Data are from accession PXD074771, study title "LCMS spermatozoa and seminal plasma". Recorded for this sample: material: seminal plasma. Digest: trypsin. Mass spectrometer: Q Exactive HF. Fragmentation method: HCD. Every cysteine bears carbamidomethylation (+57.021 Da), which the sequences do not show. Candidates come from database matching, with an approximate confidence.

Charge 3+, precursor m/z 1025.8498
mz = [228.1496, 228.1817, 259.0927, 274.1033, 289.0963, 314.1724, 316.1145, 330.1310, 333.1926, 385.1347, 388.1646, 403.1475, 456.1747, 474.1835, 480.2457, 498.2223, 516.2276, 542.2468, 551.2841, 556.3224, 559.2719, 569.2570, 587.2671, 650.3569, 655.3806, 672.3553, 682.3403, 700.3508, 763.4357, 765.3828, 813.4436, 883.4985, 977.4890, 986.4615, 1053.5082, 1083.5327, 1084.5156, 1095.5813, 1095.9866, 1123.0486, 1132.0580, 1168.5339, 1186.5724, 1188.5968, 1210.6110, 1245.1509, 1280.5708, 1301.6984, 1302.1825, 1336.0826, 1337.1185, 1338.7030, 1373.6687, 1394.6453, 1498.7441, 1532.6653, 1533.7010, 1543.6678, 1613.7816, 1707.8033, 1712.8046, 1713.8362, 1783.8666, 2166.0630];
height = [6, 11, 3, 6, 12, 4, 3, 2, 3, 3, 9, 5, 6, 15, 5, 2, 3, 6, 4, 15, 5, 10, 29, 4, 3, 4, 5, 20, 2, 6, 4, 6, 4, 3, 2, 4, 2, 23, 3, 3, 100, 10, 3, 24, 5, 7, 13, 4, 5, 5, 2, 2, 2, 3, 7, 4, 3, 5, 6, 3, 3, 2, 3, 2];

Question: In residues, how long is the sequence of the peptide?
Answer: Peptide length = 29 residues.

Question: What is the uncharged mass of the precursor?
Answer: In daltons, 3074.528, from (m/z − 1.00728) × 3.

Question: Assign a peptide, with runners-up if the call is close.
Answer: SGEEALIIPPDAVAVDCKDPDEVVPVGQR (confident, 99%)

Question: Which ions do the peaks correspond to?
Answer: 259.0927 [internal EE], 274.1033 [b3], 314.1724 [internal EAL], 316.1145 [internal GEE], 330.1310 [internal EEA], 385.1347 [b4-H2O], 403.1475 [b4], 456.1747 [b5-H2O], 474.1835 [b5], 480.2457 [internal PPDAV], 551.2841 [internal PPDAVA], 556.3224 [y5], 559.2719 [a6], 569.2570 [b6-H2O], 587.2671 [b6], 655.3806 [y6], 672.3553 [a7], 682.3403 [b7-H2O], 700.3508 [b7], 813.4436 [b8], 883.4985 [y8], 977.4890 [y18(2+)], 1083.5327 [y20(2+)], 1095.5813 [y10], 1123.0486 [y21-H2O(2+)], 1132.0580 [y21(2+)], 1188.5968 [y22(2+)], 1210.6110 [y11], 1245.1509 [y23(2+)], 1301.6984 [y24(2+)], 1338.7030 [y12], 1498.7441 [y13], 1613.7816 [y14], 1783.8666 [y16], 2166.0630 [y20]

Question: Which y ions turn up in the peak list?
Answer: y5, y6, y8, y10, y11, y12, y13, y14, y16, y18, y20, y21, y22, y23 and y24.

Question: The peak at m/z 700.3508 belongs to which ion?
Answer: The signal at m/z 700.3508 corresponds to b7, namely the first 7 residues (SGEEALI), charge 1+.